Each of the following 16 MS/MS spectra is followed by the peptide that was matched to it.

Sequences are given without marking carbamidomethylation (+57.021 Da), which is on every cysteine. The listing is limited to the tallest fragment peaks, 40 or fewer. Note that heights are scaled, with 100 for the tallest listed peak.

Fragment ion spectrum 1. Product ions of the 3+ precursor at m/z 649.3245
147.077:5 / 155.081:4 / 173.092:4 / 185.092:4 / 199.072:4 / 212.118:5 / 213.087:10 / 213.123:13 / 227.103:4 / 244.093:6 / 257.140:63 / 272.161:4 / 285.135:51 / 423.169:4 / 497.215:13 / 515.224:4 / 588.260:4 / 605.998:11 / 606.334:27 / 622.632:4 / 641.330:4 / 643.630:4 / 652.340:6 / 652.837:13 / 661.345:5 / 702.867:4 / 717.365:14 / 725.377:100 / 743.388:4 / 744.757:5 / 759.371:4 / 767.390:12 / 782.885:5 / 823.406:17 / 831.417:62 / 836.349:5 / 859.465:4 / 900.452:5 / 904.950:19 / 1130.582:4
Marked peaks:
m/z 147.077: y1+
m/z 185.092: int PD-CO
m/z 213.087: int PD
m/z 244.093: y2-NH3+
m/z 257.140: a2+
m/z 285.135: b2+
m/z 497.215: b4+
m/z 725.377: y12++
m/z 782.885: y13++
m/z 831.417: y14++
m/z 859.465: y7+
m/z 900.452: b15++
m/z 904.950: y15++
m/z 1130.582: y10+
Likeliest peptide: HFPDYRAAEVRETLNQ
ID confidence: fairly high, 90%
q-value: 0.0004; Protein match: Lanosterol synthase (Lss, Q8BLN5)

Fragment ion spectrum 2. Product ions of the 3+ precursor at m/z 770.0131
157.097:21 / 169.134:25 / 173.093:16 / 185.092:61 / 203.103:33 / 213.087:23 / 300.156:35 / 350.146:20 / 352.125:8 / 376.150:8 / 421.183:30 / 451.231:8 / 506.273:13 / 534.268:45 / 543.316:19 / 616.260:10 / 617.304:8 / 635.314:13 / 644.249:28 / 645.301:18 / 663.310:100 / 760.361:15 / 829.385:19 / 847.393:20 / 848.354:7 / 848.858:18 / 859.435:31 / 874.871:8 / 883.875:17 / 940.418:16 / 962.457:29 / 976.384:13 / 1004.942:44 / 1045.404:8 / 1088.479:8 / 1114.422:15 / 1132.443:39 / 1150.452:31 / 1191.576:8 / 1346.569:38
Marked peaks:
m/z 185.092: y2-H2O+
m/z 203.103: y2+
m/z 213.087: int PD
m/z 300.156: y3+
m/z 350.146: int PDH
m/z 376.150: b3+
m/z 421.183: int PDHA
m/z 451.231: int HALE
m/z 534.268: int PDHAL
m/z 617.304: int PVPDHA
m/z 644.249: b5+
m/z 663.310: int PDHALE
m/z 847.393: y8-H2O+
m/z 848.354: b16++
m/z 874.871: b17-H2O++
m/z 883.875: b17++
m/z 940.418: b18++
m/z 962.457: y9+
m/z 976.384: b9+
m/z 1004.942: b19++
m/z 1045.404: b10-H2O+
m/z 1132.443: b11-H2O+
m/z 1150.452: b11+
m/z 1346.569: b13+
Likeliest peptide: YPDMHSSSASSPVPDHALEPSP
ID confidence: fairly high, 90%
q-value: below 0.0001; Protein match: SEC24 homolog B, COPII coat complex component (Sec24b, Q80ZX0)

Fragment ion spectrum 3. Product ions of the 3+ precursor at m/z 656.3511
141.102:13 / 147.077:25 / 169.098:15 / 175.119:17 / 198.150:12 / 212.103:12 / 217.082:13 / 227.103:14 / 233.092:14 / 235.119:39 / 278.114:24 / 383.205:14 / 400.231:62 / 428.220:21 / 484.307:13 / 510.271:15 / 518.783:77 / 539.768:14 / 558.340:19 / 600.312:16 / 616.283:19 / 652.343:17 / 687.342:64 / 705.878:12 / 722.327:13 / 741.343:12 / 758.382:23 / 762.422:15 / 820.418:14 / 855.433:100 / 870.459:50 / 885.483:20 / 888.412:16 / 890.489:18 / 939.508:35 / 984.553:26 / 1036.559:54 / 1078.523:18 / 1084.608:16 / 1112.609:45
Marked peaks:
m/z 141.102: int PA-CO
m/z 147.077: y1+
m/z 169.098: int PA
m/z 217.082: int SE
m/z 227.103: int EP
m/z 383.205: y3-NH3+
m/z 400.231: y3+
m/z 428.220: y8++
m/z 600.312: y5+
m/z 687.342: y6+
m/z 705.878: y13++
m/z 758.382: y7+
m/z 762.422: y14++
m/z 855.433: y8+
m/z 870.459: y16++
m/z 984.553: b10+
m/z 1084.608: a11+
m/z 1112.609: b11+
Likeliest peptide: GAVSELLRSAQPASAEPRQ
ID confidence: high, 99%
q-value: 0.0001; Protein match: Talin-1 (Tln1, P26039)

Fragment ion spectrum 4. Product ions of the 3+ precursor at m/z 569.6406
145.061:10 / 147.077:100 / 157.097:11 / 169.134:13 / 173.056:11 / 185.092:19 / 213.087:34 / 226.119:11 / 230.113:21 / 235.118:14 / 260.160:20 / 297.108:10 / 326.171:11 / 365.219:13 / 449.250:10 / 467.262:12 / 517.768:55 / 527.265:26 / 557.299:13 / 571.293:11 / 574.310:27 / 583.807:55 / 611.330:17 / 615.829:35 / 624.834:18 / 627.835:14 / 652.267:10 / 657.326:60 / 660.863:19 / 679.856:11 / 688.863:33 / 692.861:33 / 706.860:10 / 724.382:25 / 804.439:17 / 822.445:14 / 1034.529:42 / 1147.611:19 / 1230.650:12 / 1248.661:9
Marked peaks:
m/z 147.077: y1+
m/z 157.097: int SP-CO
m/z 185.092: int SP
m/z 213.087: int PD
m/z 230.113: int TQ
m/z 260.160: y2+
m/z 326.171: int PDI
m/z 517.768: b9++
m/z 574.310: b10++
m/z 615.829: b11-H2O++
m/z 624.834: b11++
m/z 679.856: b12-H2O++
m/z 688.863: b12++
m/z 724.382: b13++
m/z 804.439: b7-H2O+
m/z 822.445: b7+
m/z 1034.529: b9+
m/z 1147.611: b10+
m/z 1230.650: b11-H2O+
m/z 1248.661: b11+
Likeliest peptide: LKRSYSSPDITQALQ
ID confidence: high, 99%
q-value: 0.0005; Protein match: Ubiquitin carboxyl-terminal hydrolase 8 (Usp8, Q80U87)

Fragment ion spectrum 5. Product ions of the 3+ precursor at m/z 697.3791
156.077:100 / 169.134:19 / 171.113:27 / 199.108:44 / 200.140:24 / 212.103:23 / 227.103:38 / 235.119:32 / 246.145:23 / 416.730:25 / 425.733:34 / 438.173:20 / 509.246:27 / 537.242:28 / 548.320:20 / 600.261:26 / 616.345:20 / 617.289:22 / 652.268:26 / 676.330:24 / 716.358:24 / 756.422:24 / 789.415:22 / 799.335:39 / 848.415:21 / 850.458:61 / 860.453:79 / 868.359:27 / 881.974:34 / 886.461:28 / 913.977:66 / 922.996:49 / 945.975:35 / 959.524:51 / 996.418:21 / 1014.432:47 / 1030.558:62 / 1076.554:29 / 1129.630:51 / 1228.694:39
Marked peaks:
m/z 171.113: a2+
m/z 199.108: b2+
m/z 227.103: int PE
m/z 246.145: y2+
m/z 676.330: b6+
m/z 789.415: b7+
m/z 860.453: b8+
m/z 922.996: b18++
m/z 959.524: b9+
m/z 1030.558: b10+
m/z 1129.630: b11+
m/z 1228.694: b12+
Likeliest peptide: TPEKGYLAVAVVKTSDANIN
ID confidence: high, 99%
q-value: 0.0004; Protein match: Serotransferrin (TF, Q29443)

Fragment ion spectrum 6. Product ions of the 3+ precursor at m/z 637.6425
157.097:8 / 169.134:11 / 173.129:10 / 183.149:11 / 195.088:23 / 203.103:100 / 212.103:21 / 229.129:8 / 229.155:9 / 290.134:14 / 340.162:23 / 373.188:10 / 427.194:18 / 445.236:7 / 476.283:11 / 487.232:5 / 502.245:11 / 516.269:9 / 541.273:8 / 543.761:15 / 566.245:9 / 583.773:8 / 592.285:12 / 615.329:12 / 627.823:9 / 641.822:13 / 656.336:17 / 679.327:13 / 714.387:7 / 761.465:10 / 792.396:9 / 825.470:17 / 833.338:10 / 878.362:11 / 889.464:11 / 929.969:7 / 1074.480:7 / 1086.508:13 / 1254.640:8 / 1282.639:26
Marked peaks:
m/z 195.088: b2+
m/z 203.103: y2+
m/z 212.103: int NP
m/z 290.134: y3+
m/z 340.162: int QNP
m/z 373.188: int PFQ
m/z 427.194: int PNQS
m/z 487.232: int PFQN
m/z 543.761: b10++
m/z 583.773: b11-NH3++
m/z 592.285: b11++
m/z 641.822: b12++
m/z 679.327: b7-H2O+
m/z 1086.508: b10+
m/z 1254.640: a12+
m/z 1282.639: b12+
Likeliest peptide: GHGGYKPFQNPVPNQSPS
ID confidence: fairly high, 90%
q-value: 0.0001; Protein match: Interleukin-4 receptor subunit alpha (Il4r, P16382)

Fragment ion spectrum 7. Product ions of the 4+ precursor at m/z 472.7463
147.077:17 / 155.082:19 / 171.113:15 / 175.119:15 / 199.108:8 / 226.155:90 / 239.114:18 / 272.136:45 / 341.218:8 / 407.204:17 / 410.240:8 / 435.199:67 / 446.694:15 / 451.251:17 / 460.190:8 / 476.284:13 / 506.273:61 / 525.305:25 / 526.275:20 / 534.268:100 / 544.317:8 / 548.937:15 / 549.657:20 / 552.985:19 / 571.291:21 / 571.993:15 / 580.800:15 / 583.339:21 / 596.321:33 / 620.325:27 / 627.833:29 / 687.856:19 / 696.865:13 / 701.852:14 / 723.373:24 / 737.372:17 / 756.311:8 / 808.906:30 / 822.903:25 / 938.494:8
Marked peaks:
m/z 147.077: y1+
m/z 272.136: b2+
m/z 407.204: a3+
m/z 435.199: b3+
m/z 506.273: a4+
m/z 534.268: b4+
m/z 580.800: y10++
m/z 620.325: y11-H2O++
Likeliest peptide: RDYVPPTANLDQKDKQ
ID confidence: fairly high, 90%
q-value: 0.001; Protein match: Staphylococcal nuclease domain-containing protein 1 (Snd1, Q78PY7)

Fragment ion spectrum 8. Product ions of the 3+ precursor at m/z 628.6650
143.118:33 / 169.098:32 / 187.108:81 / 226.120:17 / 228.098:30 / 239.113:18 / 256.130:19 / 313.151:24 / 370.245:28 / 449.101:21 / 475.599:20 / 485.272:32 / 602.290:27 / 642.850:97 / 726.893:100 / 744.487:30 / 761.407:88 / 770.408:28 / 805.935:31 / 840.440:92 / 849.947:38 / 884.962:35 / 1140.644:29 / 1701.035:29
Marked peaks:
m/z 143.118: a2+
m/z 169.098: y2-H2O+
m/z 187.108: y2+
m/z 226.120: int GPA
m/z 256.130: y3-H2O+
m/z 313.151: int ASGP
m/z 370.245: b4+
m/z 485.272: b5+
m/z 642.850: b14++
m/z 726.893: b16++
m/z 761.407: b17-H2O++
m/z 770.408: b17++
m/z 805.935: b18++
m/z 840.440: b19-H2O++
m/z 884.962: b20++
m/z 1140.644: b12+
Likeliest peptide: GIKADKADKAAASGPASASAP
ID confidence: fairly high, 90%
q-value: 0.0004; Protein match: Integral membrane protein 2C (Itm2c, Q91VK4)

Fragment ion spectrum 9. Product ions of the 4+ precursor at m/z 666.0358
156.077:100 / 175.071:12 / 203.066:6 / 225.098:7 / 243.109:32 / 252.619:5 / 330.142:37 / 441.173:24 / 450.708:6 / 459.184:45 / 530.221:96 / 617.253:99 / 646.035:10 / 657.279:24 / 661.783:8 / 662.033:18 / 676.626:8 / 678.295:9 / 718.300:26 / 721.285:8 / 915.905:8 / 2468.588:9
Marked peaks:
m/z 156.077: y1+
m/z 175.071: a2+
m/z 203.066: b2+
m/z 225.098: y2-H2O+
m/z 243.109: y2+
m/z 330.142: y3+
m/z 441.173: y4-H2O+
m/z 459.184: y4+
m/z 530.221: y5+
m/z 617.253: y6+
m/z 661.783: parent-NH3++++
m/z 662.033: parent-NH3++++ isotope
m/z 678.295: b11++
m/z 718.300: y7+
m/z 721.285: b6+
Likeliest peptide: DSM[Oxidation]KNEKDDLYKDSSGNTSAESSH
ID confidence: fairly high, 90%
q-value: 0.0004

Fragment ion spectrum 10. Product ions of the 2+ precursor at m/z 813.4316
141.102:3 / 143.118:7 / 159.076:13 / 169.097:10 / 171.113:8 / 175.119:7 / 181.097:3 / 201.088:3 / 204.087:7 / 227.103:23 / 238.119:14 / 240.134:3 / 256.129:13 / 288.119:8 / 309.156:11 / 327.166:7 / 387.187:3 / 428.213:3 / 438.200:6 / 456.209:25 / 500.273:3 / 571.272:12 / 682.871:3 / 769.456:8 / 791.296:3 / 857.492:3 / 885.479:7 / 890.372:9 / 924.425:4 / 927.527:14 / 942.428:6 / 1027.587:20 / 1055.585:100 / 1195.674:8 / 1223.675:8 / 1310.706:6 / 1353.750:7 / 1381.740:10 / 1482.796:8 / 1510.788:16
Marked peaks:
m/z 141.102: int PA-CO
m/z 143.118: a2+
m/z 159.076: int SA
m/z 169.097: int PA
m/z 171.113: b2+
m/z 201.088: int AE
m/z 227.103: y2-H2O+
m/z 238.119: int PAS-H2O
m/z 240.134: b3-H2O+
m/z 256.129: int PAS
m/z 288.119: int SAE
m/z 327.166: int PASA
m/z 387.187: b4+
m/z 456.209: y5-H2O+
m/z 500.273: b5+
m/z 571.272: y6+
m/z 769.456: b7+
m/z 927.527: b9+
m/z 1027.587: a10+
m/z 1055.585: b10+
m/z 1195.674: a12+
m/z 1223.675: b12+
m/z 1310.706: b13+
m/z 1353.750: a14+
m/z 1381.740: b14+
m/z 1482.796: a15+
m/z 1510.788: b15+
Likeliest peptide: AVSELLRSAQPASAEP
ID confidence: high, 99%
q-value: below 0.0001; Protein match: Talin-1 (Tln1, P26039)

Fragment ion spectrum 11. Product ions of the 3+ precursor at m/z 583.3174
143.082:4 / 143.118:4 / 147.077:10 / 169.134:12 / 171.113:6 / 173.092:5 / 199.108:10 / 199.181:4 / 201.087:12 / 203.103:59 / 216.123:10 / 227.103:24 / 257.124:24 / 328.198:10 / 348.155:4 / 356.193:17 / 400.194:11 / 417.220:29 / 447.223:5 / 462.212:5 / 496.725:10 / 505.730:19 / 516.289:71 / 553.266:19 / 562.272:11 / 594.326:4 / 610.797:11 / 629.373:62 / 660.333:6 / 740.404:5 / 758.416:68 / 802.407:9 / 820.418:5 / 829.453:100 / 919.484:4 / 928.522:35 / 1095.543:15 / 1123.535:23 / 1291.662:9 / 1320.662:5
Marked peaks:
m/z 143.082: b2+
m/z 143.118: int VA-CO
m/z 147.077: y1+
m/z 171.113: int VA
m/z 173.092: int AE-CO
m/z 201.087: int AE
m/z 203.103: int TT
m/z 257.124: b3+
m/z 328.198: a4+
m/z 356.193: b4+
m/z 400.194: y4-NH3+
m/z 417.220: y4+
m/z 516.289: y5+
m/z 629.373: y6+
m/z 740.404: y7-H2O+
m/z 758.416: y7+
m/z 802.407: b8-H2O+
m/z 820.418: b8+
m/z 829.453: y8+
m/z 919.484: b9+
m/z 928.522: y9+
Likeliest peptide: AANVYTTVVAELVRGGQ
ID confidence: high, 99%
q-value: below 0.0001; Protein match: Epididymis-specific alpha-mannosidase (Man2b2, O54782)

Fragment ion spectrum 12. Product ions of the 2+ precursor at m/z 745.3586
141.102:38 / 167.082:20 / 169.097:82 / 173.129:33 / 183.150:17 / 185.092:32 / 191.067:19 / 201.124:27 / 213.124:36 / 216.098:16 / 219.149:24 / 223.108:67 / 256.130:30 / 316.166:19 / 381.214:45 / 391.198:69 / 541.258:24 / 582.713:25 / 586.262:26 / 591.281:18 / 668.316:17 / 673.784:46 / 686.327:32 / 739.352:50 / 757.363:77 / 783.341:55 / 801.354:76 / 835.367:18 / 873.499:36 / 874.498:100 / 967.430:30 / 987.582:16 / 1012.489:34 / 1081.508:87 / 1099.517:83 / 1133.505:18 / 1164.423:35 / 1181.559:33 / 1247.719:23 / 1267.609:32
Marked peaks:
m/z 216.098: int GTG
m/z 219.149: a2+
m/z 223.108: y2+
m/z 256.130: int SAP
m/z 316.166: int PAF
m/z 391.198: y4+
m/z 541.258: b12-H2O++
m/z 668.316: b7-H2O+
m/z 686.327: b7+
m/z 739.352: b8-H2O+
m/z 757.363: b8+
m/z 1012.489: b11+
m/z 1081.508: b12-H2O+
m/z 1099.517: b12+
m/z 1267.609: b14+
Likeliest peptide: VFGTGHSAPSASPAFG
ID confidence: fairly high, 90%
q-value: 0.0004; Protein match: Nuclear pore complex protein Nup153 (Nup153, E9Q3G8)

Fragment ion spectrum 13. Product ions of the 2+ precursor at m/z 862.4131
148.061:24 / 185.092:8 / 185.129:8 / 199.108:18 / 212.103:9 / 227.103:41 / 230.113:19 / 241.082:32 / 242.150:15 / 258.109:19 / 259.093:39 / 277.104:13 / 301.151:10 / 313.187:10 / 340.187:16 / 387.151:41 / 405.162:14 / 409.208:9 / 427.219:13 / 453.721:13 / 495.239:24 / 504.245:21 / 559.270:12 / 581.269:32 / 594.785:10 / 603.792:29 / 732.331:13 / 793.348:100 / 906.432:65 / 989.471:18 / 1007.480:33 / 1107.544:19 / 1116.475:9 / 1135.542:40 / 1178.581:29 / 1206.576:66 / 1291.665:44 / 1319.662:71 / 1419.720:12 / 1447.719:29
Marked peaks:
m/z 148.061: y1+
m/z 185.092: int SP
m/z 185.129: int AL
m/z 212.103: int TQ-H2O
m/z 230.113: int TQ
m/z 242.150: int LQ
m/z 258.109: int QE
m/z 259.093: y2-H2O+
m/z 277.104: y2+
m/z 301.151: int TQA
m/z 313.187: int QAL
m/z 387.151: y3-H2O+
m/z 405.162: y3+
m/z 427.219: int PDIT
m/z 453.721: b8++
m/z 495.239: b9-H2O++
m/z 504.245: b9++
m/z 559.270: b10-H2O++
m/z 581.269: b5+
m/z 594.785: b11-H2O++
m/z 603.792: b11++
m/z 793.348: b7+
m/z 906.432: b8+
m/z 989.471: b9-H2O+
m/z 1007.480: b9+
m/z 1107.544: a10+
m/z 1135.542: b10+
m/z 1178.581: a11+
m/z 1206.576: b11+
m/z 1291.665: a12+
m/z 1319.662: b12+
m/z 1419.720: a13+
m/z 1447.719: b13+
Likeliest peptide: RSYSSPDITQALQEE
ID confidence: high, 99%
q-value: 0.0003; Protein match: Ubiquitin carboxyl-terminal hydrolase 8 (Usp8, Q80U87)

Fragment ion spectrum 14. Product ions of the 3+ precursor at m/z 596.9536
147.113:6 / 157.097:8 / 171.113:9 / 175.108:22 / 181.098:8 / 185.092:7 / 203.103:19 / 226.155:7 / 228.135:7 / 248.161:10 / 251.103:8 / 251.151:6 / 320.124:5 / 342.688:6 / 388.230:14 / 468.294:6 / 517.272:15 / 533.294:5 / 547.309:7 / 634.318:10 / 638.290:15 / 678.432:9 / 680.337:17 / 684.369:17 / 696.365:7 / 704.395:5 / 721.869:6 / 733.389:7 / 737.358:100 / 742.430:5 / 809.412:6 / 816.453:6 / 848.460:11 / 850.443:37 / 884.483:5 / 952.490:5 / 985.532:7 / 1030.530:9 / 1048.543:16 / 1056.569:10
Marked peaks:
m/z 171.113: int IG
m/z 175.108: a2+
m/z 185.092: b2-H2O+
m/z 203.103: b2+
m/z 251.103: int SY
m/z 388.230: y3+
m/z 517.272: y4+
m/z 680.337: y5+
m/z 737.358: y6+
m/z 850.443: y7+
m/z 1030.530: y9-H2O+
m/z 1048.543: y9+
Likeliest peptide: TTSSYSNPTIGYENRV
ID confidence: fairly high, 90%
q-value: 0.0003; Protein match: Galectin-3-binding protein (Lgals3bp, Q07797)

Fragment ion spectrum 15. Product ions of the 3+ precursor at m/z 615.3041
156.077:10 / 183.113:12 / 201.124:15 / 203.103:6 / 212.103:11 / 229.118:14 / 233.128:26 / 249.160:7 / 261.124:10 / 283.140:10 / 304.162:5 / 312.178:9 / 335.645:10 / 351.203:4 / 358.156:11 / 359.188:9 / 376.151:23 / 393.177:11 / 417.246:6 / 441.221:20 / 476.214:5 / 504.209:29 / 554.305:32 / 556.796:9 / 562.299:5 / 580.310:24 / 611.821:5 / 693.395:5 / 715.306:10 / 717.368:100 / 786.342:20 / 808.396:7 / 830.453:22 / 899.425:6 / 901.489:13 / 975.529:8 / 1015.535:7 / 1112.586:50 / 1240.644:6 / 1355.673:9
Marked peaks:
m/z 156.077: y1+
m/z 201.124: a2+
m/z 212.103: int PN
m/z 229.118: b2+
m/z 233.128: int PY-CO
m/z 261.124: int PY
m/z 283.140: int PNA
m/z 312.178: y2+
m/z 359.188: y5++
m/z 376.151: int DPY
m/z 441.221: y3+
m/z 504.209: int PYDQ
m/z 554.305: y4+
m/z 556.796: y9++
m/z 562.299: int YIER
m/z 611.821: y10-H2O++
m/z 715.306: int PYDQPN
m/z 717.368: y5+
m/z 808.396: y13++
m/z 830.453: y6+
m/z 901.489: y7+
m/z 1015.535: y8+
m/z 1112.586: y9+
m/z 1240.644: y10+
m/z 1355.673: y11+
Likeliest peptide: IDPYDQPNAIYIERH
ID confidence: high, 99%
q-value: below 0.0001; Protein match: Sortilin-related receptor (Sorl1, O88307)

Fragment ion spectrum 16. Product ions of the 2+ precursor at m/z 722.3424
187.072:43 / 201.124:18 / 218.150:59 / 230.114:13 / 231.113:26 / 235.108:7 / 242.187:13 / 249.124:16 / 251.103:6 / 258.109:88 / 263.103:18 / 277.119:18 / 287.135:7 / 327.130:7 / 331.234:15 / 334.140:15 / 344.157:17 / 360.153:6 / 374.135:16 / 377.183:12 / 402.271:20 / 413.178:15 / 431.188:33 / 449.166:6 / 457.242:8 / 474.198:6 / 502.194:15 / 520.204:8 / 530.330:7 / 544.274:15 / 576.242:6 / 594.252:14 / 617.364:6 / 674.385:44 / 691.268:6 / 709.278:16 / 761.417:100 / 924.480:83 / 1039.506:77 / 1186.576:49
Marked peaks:
m/z 187.072: int GE
m/z 201.124: y2-NH3+
m/z 218.150: y2+
m/z 230.114: a3+
m/z 235.108: int FD-CO
m/z 242.187: int IK
m/z 249.124: int EF-CO
m/z 251.103: int YS
m/z 258.109: b3+
m/z 263.103: int FD
m/z 277.119: int EF
m/z 287.135: int SQA
m/z 331.234: y3+
m/z 334.140: int GEF
m/z 344.157: int GSQA
m/z 360.153: int SGSQ
m/z 402.271: y4+
m/z 449.166: int GEFD
m/z 502.194: b5-H2O+
m/z 520.204: b5+
m/z 530.330: y5+
m/z 617.364: y6+
m/z 674.385: y7+
m/z 761.417: y8+
m/z 924.480: y9+
m/z 1039.506: y10+
m/z 1186.576: y11+
Likeliest peptide: AGEFDYSGSQAIKA
ID confidence: high, 99%
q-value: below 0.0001; Protein match: Multifunctional protein CAD (Cad, B2RQC6)

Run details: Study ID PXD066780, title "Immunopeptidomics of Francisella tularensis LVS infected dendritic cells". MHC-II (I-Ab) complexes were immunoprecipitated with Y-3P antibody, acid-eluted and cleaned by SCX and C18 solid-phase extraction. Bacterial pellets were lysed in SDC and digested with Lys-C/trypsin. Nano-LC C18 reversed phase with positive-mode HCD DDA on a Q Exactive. These are peptides measured without any protease digest. Instrument: Q Exactive.